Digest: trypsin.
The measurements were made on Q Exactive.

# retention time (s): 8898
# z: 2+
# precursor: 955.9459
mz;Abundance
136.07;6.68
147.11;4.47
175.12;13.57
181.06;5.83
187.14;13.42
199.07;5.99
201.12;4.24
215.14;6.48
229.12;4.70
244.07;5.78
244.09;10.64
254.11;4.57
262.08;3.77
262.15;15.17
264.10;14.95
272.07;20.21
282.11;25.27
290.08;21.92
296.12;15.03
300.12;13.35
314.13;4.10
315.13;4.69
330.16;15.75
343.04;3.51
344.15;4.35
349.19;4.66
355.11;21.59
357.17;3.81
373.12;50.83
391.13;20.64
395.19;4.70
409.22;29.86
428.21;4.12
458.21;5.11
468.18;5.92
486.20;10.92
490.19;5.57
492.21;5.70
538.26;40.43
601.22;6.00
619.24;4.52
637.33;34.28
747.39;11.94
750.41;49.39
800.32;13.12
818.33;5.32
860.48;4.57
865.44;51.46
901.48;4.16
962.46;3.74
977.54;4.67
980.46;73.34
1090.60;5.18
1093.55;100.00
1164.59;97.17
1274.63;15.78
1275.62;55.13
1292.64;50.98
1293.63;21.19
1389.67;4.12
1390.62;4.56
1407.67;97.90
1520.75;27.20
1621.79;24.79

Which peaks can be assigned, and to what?
y1 175.12 | int(TL-CO) 187.14 | int(LD-CO) 201.12 | int(TL) 215.14 | int(LD) 229.12 | int(DQ) 244.09 | a2 262.08 | y2 262.15 | b2-H2O 272.07 | b2 290.08 | int(DQA) 315.13 | int(TLD) 330.16 | int(LDD) 344.15 | int(LDQ) 357.17 | b3-H2O 373.12 | b3 391.13 | y3 409.22 | int(LDQA) 428.21 | b4-H2O 486.20 | int(C[Carbamidomethyl]TLD) 490.19 | y4 538.26 | b5-H2O 601.22 | b5 619.24 | y5 637.33 | y6 750.41 | b7-H2O 800.32 | b7 818.33 | y7 865.44 | y8-H2O 962.46 | y8 980.46 | y9 1093.55 | y10 1164.59 | y11-H2O 1274.63 | y11-NH3 1275.62 | y11 1292.64 | y12 1407.67 | y13 1520.75 | y14 1621.79

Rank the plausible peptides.
EC[Carbamidomethyl]TLDQALDDIVEFSR
Estimated probability: 0.99

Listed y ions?
y1, y2, y3, y4, y5, y6, y7, y8, y9, y10, y11, y12, y13 and y14.

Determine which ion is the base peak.
That peak, m/z 1093.55, is y9: the last 9 residues (LDDIVEFSR), charge 1+.